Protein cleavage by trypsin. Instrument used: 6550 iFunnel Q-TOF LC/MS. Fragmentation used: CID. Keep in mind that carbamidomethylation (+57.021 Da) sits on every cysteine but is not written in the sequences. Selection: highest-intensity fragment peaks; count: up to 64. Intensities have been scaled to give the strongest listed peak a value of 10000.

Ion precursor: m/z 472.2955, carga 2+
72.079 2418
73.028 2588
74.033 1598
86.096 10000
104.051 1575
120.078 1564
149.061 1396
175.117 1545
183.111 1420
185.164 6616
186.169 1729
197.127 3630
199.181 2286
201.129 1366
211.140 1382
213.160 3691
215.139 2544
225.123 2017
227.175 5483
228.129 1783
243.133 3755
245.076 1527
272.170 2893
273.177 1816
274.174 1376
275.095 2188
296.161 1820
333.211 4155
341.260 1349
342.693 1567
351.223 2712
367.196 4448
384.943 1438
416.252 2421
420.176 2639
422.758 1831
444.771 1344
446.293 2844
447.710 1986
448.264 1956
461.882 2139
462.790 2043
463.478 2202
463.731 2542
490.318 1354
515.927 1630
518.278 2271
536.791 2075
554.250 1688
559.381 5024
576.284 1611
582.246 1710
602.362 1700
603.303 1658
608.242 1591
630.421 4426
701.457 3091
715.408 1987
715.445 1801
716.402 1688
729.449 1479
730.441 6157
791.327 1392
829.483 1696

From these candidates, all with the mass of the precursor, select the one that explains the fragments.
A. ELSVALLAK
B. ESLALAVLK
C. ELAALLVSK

The answer is C, ELAALLVSK. Compare the matched b and y ions: 2 for A, 0 for B and 6 for C.

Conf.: 99%
Ion assignments:
m/z 72.079: immonium V
m/z 86.096: immonium L/I
m/z 215.139: a2
m/z 225.123: b2-H2O
m/z 243.133: b2
m/z 296.161: b3-H2O
m/z 333.211: y3
m/z 367.196: b4-H2O
m/z 446.293: y4
m/z 559.381: y5
m/z 630.421: y6
m/z 701.457: y7